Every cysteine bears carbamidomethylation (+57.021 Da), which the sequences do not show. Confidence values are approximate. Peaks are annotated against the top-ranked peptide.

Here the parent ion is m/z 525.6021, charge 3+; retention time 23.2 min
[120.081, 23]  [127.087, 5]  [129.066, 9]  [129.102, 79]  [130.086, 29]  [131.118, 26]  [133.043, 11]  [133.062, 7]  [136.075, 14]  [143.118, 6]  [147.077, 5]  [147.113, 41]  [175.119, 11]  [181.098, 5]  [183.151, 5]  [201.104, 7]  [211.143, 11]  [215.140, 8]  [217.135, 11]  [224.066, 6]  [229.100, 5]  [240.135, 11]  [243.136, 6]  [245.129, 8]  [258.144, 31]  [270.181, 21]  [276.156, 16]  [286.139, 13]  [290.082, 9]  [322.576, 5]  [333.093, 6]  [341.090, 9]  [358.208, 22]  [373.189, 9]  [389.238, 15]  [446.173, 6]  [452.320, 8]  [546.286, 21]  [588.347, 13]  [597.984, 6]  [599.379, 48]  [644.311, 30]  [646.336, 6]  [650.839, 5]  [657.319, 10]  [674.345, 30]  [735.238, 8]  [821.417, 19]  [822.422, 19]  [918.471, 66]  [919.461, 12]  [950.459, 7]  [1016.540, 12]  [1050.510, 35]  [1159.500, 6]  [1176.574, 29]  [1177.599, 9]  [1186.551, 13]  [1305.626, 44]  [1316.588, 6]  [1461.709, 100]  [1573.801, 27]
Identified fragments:
| m/z | ion |
|---|---|
| 147.11 | y1 |
| 276.16 | y2 |
| 389.24 | y3 |
| 599.38 | y5 |
| 1016.54 | y8 |
| 1176.57 | y9 |
| 1305.63 | y10 |
| 1461.71 | y11 |
| 270.18 | b2 |
| 1186.55 | b9 |
| 129.10 | y1-H2O |
| 130.09 | y1-NH3 |
| 258.14 | y2-H2O |
| 644.31 | y10-H2O++ |
| 446.17 | int(K(+27.99)EC) |
| 452.32 | int(KPLL) |
| 133.04 | immonium C(cam) |
Peptide candidates:
* LK(+27.99)ECCEKPLLEK 80%
* (+27.99)-LKECCEKPLLEK 5%
The doubt is over which residue is modified.
Protein match: Albumin (ALB, P02768)
Neutral mass: 1573.784 Da

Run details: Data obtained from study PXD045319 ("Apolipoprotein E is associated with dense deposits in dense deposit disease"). Material from Homo sapiens was analysed. Experimental condition: material: laser-microdissected glomeruli (FFPE kidney biopsy). The proteins had been digested by trypsin.